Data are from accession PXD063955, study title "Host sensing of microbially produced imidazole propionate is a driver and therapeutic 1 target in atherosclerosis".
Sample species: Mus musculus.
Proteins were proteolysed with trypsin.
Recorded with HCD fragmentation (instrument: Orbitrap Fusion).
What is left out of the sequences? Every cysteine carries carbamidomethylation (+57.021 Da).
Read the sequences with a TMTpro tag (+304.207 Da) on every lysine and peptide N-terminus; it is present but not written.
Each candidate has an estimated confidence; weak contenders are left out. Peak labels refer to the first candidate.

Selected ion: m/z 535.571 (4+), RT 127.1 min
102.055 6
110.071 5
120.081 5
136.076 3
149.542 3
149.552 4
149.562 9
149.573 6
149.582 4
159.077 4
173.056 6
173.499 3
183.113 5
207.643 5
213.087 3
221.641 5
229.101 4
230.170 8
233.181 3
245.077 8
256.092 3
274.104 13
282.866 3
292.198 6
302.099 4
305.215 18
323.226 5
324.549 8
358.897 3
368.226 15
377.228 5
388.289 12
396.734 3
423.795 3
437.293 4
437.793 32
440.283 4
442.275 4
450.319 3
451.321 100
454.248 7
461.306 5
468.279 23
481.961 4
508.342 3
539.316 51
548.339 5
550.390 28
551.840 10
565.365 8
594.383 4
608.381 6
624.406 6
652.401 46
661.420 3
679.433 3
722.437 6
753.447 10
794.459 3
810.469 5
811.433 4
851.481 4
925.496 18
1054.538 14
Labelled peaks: 451.32 = y1 +K | 565.37 = y2 +N | 811.43 = y4 +DM | 442.28 = b1 +H | 221.64 = b1++ | 437.79 = b2++ +K | 292.20 = b2+++ | 324.55 = b3+++ +P | 551.84 = b4++ +M | 368.23 = b4+++ | 608.38 = b5++ +L | 722.44 = b7++ +ID | 481.96 = b7+++ | 548.34 = y2-NH3 | 454.25 = y5-NH3++ | 110.07 = H immonium | 305.22 = whole tag
Candidates:
#1 HKPMLIDMNK	99%
Modifications: only the fixed ones; Chemical formula: C77[13C]21H166N18[15N]6O23S2; Monoisotopic mass: 2138.2526 Da; Matched intensity: 39%; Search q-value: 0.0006; Organism: Mus musculus; Observed mass: 2138.255 Da
Further peaks fit a co-eluting peptide: YALTGDEVK (3+, m/z 535.31): 539.32 = b2 | 550.39 = y2 | 652.40 = b3 | 679.43 = y3 | 753.45 = b4 | 794.46 = y4 | 810.47 = b5 | 851.48 = y5 | 925.50 = b6 | 1054.54 = b7